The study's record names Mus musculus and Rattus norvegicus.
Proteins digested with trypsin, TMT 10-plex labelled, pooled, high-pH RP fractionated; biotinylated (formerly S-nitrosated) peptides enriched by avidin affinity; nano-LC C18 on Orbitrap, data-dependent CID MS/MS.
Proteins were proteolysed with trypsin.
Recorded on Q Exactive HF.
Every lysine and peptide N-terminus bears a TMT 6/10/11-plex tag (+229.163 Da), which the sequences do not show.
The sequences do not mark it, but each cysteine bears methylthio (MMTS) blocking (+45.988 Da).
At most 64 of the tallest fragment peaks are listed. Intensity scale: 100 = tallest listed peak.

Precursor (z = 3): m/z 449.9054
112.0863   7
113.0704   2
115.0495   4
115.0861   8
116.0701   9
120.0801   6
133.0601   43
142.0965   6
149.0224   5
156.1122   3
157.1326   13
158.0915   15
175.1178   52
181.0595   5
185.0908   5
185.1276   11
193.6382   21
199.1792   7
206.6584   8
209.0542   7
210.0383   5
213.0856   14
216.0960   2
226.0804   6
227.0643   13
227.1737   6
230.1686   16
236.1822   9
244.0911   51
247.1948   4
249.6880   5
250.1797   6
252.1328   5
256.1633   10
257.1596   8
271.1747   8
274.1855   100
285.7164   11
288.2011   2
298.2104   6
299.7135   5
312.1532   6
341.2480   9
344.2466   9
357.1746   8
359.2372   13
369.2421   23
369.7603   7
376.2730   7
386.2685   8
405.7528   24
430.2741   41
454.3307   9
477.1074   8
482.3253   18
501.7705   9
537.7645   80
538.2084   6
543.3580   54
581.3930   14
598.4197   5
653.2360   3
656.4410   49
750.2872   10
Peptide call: RLVPDCDVR
Estimated probability: 0.99
Calculated mass: 1346.7002 Da
Precursor error: -4.3 ppm
Explained intensity: 43%
Observed mass: 1346.694 Da
Fragment ions: 274.1855 = y2; 537.7645 = b7^2; 175.1178 = y1; 405.7528 = b5^2; 193.6382 = b1^2; 482.3253 = b2-17; 230.1686 = whole tag; 158.0915 = y1-17; 581.3930 = b3-17; 750.2872 = y6; 257.1596 = y2-17; 477.1074 = int PDCD; 386.2685 = b1; 112.0863 = immonium R-17; 538.2084 = y4; 250.1797 = b2^2; 312.1532 = int VPD; 299.7135 = b3^2; 598.4197 = b3; 653.2360 = y5